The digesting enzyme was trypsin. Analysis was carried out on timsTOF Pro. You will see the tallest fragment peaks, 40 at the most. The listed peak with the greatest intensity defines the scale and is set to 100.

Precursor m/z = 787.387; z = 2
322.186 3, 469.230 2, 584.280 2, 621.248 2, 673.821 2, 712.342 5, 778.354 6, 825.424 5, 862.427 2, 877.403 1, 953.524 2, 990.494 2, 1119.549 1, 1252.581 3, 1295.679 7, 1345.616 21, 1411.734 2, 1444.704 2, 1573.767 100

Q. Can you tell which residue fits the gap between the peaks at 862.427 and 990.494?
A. The gap equals 128.067 and corresponds to glutamine (Q), which has a residue mass of 128.059.

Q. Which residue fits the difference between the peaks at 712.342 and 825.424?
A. A difference of 113.082 is observed; it matches leucine or isoleucine (L/I), residue mass 113.084.

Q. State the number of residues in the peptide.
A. 12 amino acid residues.

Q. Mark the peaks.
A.
y2 322.186
y4 584.280
b5 621.248
y5 712.342
y6 825.424
b7 862.427
y7 953.524
b8 990.494
b9-H2O 1119.549
b10 1252.581
y10 1295.679
p 1573.767

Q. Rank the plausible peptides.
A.
1. YDLNDKIQFDFR (confidence 99%)

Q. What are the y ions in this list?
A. y2, y4, y5, y6, y7 and y10.

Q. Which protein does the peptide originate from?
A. Putative porin (SAMN05444388_11364, A0A1M5UA42), residues 413 to 424.